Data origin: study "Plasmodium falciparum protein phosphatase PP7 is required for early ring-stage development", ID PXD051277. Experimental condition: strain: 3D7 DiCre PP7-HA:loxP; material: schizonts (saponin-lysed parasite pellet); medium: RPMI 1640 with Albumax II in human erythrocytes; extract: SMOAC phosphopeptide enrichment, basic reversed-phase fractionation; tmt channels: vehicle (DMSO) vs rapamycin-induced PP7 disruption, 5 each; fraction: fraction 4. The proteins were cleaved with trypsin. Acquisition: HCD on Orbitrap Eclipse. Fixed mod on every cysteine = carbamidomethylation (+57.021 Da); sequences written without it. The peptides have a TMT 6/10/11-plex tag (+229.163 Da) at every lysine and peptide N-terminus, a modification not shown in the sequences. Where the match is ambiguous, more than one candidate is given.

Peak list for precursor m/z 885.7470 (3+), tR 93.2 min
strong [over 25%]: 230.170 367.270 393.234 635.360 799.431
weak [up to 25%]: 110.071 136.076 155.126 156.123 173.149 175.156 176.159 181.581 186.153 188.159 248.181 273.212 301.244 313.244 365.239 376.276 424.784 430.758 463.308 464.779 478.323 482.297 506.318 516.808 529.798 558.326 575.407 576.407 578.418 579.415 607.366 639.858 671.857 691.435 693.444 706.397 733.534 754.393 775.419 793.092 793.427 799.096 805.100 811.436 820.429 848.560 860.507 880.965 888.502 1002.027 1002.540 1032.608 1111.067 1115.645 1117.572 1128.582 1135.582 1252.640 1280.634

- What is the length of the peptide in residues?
  Its length is 15 residues.

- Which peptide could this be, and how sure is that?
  {"YLEAS(+79.97)INDYM(+15.99)S(+79.97)DDKK": "probable", "YLEASINDY(+79.97)M(+15.99)S(+79.97)DDKK": "outside chance"}
The fragments leave the site open.

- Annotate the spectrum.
  376.276: y1
733.534: y2
367.270: y2^2
848.560: y3
424.784: y3^2
482.297: y4^2
393.234: b1
506.318: b2
635.360: b3
706.397: b4
1032.608: y5-98
516.808: y5-98^2
671.857: y7-98^2
775.419: b5-98
888.502: b6-98
1002.540: b7-98
1117.572: b8-98
1280.634: b9-98
365.239: a1
478.323: a2
607.366: a3
136.076: Imm-Y
230.170: whole tag